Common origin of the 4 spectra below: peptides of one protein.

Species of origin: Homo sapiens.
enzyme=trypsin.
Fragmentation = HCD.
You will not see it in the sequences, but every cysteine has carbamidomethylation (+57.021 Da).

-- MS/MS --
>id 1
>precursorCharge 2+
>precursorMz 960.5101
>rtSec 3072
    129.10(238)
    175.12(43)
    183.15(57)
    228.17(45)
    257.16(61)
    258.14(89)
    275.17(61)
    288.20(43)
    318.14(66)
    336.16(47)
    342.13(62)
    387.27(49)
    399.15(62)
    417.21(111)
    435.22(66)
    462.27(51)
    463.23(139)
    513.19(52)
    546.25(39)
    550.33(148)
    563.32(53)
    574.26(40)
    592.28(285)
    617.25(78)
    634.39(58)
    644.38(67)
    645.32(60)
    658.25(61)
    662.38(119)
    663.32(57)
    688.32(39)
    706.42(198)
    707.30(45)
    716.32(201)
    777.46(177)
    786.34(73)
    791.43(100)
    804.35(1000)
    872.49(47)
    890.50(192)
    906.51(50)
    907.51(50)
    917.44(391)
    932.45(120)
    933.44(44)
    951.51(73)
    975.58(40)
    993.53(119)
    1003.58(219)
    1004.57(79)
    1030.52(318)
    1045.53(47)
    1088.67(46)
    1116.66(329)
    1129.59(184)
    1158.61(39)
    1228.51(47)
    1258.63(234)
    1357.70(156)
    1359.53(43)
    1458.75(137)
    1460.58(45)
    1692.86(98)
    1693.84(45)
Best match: KVSFTVEVLLPDEGMQK
How sure: 0.99
Explained peaks: {"y1-H2O": 129.10, "b2": 228.17, "y2-H2O": 257.16, "y2-NH3": 258.14, "y2": 275.17, "SFT-H2O internal": 318.14, "SFT internal": 336.16, "PDE internal": 342.13, "PDEG internal": 399.15, "VSFT internal": 435.22, "b4": 462.27, "y4": 463.23, "b5": 563.32, "y5-H2O": 574.26, "y5": 592.28, "a6": 634.39, "b6-H2O": 644.38, "PDEGMQ internal": 658.25, "b6": 662.38, "y6": 707.30, "y7-H2O": 786.34, "b7": 791.43, "y7": 804.35, "b8-H2O": 872.49, "b8": 890.50, "y8": 917.44, "parent-H2O^2": 951.51, "b9": 1003.58, "y9": 1030.52, "a10": 1088.67, "b10": 1116.66, "y10": 1129.59, "y11": 1258.63, "y12": 1357.70, "y13": 1458.75, "y15": 1692.86}

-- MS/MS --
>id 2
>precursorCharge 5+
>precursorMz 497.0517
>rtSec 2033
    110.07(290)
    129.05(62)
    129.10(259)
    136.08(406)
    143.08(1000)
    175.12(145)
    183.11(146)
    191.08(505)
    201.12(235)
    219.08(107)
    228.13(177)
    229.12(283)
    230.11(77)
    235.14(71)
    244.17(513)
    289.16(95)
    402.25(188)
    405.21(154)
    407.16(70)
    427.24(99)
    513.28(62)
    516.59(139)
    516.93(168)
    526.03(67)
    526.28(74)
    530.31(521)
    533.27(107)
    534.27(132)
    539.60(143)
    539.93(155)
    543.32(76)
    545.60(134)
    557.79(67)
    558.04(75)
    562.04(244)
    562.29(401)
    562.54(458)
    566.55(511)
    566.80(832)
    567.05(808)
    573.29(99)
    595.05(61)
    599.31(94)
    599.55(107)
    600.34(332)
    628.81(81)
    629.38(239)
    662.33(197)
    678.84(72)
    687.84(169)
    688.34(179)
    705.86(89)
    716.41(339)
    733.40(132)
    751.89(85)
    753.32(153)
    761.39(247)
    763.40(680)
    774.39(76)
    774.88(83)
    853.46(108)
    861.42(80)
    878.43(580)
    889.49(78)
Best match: SMYVRDQVKTQYEHSVQINR
How sure: 0.99
Explained peaks: {"imm. H": 110.07, "imm. Y": 136.08, "y1": 175.12, "a2": 191.08, "b2": 219.08, "y2": 289.16, "y3": 402.25, "y7^2": 427.24, "y4-NH3": 513.28, "y4": 530.31, "YVRD internal": 534.27, "y9^2": 573.29, "y10-NH3^2": 628.81, "y5": 629.38, "y11-H2O^2": 678.84, "y11^2": 687.84, "y11^2 13C": 688.34, "y6": 716.41, "y12^2": 751.89, "y7": 853.46}

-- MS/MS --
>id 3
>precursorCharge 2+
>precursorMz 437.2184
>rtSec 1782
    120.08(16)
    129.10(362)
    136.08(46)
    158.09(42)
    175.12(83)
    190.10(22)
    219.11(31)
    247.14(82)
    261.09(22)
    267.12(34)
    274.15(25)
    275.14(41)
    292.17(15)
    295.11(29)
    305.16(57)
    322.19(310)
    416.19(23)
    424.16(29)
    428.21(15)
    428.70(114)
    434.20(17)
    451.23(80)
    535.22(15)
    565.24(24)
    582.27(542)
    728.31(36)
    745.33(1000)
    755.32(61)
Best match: KYMEFR
How sure: 0.99
Explained peaks: {"imm. F": 120.08, "imm. Y": 136.08, "y1-NH3": 158.09, "y1": 175.12, "ME internal": 261.09, "YM-CO internal": 267.12, "b2-H2O": 274.15, "b2-NH3": 275.14, "b2": 292.17, "YM internal": 295.11, "y2-NH3": 305.16, "y2": 322.19, "YME internal": 424.16, "parent-H2O^2": 428.21, "parent-NH3^2": 428.70, "y3-NH3": 434.20, "y3": 451.23, "b4-NH3": 535.22, "y4-NH3": 565.24, "y4": 582.27, "y5-NH3": 728.31, "y5": 745.33}

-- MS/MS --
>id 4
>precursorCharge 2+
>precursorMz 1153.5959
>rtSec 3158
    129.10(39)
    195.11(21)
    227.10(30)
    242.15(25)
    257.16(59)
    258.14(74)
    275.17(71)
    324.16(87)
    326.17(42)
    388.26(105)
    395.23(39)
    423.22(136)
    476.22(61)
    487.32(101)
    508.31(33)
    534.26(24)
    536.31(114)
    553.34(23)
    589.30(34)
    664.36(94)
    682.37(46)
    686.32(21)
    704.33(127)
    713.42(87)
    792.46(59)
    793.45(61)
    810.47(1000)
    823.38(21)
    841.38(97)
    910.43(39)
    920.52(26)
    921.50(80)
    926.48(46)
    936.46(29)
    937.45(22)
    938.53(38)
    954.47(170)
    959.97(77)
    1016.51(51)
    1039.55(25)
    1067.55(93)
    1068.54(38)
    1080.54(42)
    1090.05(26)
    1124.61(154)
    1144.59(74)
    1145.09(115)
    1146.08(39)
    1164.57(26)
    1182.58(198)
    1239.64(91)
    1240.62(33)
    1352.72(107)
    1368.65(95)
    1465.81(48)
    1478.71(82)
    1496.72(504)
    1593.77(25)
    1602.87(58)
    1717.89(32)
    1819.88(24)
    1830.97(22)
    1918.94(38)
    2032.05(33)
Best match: KTMDIDHILDWQPPEVIQK
How sure: 0.99
Explained peaks: {"y1-H2O": 129.10, "PP internal": 195.11, "PE internal": 227.10, "IQ internal": 242.15, "y2-H2O": 257.16, "y2-NH3": 258.14, "y2": 275.17, "PPE internal": 324.16, "PEV internal": 326.17, "y3": 388.26, "PPEV internal": 423.22, "b4": 476.22, "y4": 487.32, "PPEVI internal": 536.31, "b5": 589.30, "PPEVIQ internal": 664.36, "b6-H2O": 686.32, "b6": 704.33, "y6": 713.42, "y7-H2O": 792.46, "y7-NH3": 793.45, "y7": 810.47, "b7-H2O": 823.38, "b7": 841.38, "b15^2": 910.43, "y8-H2O": 920.52, "y8-NH3": 921.50, "a8": 926.48, "b8-H2O": 936.46, "b8-NH3": 937.45, "y8": 938.53, "b8": 954.47, "b16^2": 959.97, "b17^2": 1016.51, "b9": 1067.55, "b18^2": 1080.54, "y9": 1124.61, "parent-H2O^2": 1144.59, "parent-NH3^2": 1145.09, "b10-H2O": 1164.57, "b10": 1182.58, "y10": 1239.64, "y11": 1352.72, "b11": 1368.65, "y12": 1465.81, "b12-H2O": 1478.71, "b12": 1496.72, "b13": 1593.77, "y13": 1602.87, "y14": 1717.89, "b15": 1819.88, "y15": 1830.97, "b16": 1918.94}

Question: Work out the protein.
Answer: SEC14-like protein 3 (SEC14L3, Q9UDX4).

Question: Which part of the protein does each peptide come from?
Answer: KYMEFR (58-63), KTMDIDHILDWQPPEVIQK (64-82), SMYVRDQVKTQYEHSVQINR (267-286), KVSFTVEVLLPDEGMQK (376-392).

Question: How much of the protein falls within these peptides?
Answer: Out of 400 residues, 62; that is 16%.